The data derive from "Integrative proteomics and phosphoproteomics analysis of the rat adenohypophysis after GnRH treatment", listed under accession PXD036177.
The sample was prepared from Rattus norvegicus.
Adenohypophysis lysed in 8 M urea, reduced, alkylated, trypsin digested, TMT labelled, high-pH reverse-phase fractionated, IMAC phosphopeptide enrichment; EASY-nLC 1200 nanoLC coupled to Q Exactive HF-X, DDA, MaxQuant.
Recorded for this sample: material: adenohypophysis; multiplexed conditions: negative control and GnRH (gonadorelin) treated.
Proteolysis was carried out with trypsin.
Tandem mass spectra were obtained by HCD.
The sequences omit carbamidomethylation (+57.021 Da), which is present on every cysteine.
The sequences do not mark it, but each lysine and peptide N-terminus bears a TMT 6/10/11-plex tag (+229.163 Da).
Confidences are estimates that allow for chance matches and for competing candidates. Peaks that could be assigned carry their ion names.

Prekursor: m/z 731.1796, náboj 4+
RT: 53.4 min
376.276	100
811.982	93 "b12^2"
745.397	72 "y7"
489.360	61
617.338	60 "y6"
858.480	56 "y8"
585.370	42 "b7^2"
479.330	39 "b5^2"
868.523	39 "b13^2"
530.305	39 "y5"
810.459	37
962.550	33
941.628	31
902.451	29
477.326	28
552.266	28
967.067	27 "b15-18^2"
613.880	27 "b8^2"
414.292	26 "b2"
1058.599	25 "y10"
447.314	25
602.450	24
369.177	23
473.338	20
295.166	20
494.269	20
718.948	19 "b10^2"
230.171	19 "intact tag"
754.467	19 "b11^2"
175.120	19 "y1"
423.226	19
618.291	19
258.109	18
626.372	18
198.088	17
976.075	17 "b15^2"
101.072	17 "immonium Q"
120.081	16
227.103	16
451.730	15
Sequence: IAVSKPN[+0.9840]GPLADLQSLLQSGAQVR
Estimated confidence: probable
Precursor error: +4.8 ppm | Bond coverage: 15 of 23 | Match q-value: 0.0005 | Protein: 5'-3' exonuclease PLD3 (Pld3, Q5FVH2) | Position in protein: 163-186 | Protein's organism: Rattus norvegicus | Stretches of unproven order: I1-A2, V3-K5, P6-N7, P9-L10, G20-V23